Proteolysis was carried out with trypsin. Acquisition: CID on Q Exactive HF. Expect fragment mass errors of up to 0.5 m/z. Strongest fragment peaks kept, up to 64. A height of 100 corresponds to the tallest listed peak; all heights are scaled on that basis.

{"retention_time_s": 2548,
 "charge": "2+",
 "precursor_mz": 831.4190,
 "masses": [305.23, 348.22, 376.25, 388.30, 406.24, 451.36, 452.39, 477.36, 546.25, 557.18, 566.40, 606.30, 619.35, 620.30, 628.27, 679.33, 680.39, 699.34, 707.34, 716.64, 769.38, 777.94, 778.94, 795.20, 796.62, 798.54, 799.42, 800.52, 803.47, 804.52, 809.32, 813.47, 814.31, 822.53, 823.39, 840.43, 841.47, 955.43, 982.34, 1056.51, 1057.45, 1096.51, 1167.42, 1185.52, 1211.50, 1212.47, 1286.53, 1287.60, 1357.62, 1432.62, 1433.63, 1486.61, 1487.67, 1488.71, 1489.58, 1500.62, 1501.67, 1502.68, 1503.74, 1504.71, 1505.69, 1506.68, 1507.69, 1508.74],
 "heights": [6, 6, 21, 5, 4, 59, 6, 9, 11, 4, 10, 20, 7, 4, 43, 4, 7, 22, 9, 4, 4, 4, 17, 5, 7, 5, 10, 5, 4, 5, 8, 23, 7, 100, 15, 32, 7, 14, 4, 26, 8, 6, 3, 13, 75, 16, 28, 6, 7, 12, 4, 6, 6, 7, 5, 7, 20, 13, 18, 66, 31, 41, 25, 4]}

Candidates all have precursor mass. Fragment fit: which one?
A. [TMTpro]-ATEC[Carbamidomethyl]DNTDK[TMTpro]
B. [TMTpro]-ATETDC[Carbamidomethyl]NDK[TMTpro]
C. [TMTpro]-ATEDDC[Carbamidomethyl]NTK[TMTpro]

B: [TMTpro]-ATETDC[Carbamidomethyl]NDK[TMTpro]. The b and y ions that match come to 10 for A, 16 for B and 8 for C.

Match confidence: firm
Peaks accounted for: 451.36 -> y1 +K[TMTpro], 566.40 -> y2 +D, 680.39 -> y3 +N, 840.43 -> y4 +C[Carbamidomethyl], 955.43 -> y5 +D, 1056.51 -> y6 +T, 1185.52 -> y7 +E, 1286.53 -> y8 +T, 376.25 -> b1 +[TMTpro]-A, 477.36 -> b2 +T, 606.30 -> b3 +E, 707.34 -> b4 +T, 982.34 -> b6 +DC[Carbamidomethyl], 1096.51 -> b7 +N, 1211.50 -> b8 +D, 1167.42 -> y7-H2O, 804.52 -> b5-H2O, 348.22 -> a1, 679.33 -> a4, 822.53 -> precursor-H2O^2, 452.39 -> y1+i, 841.47 -> y4+i, 1057.45 -> y6+i, 1212.47 -> b8+i, 1287.60 -> y8+i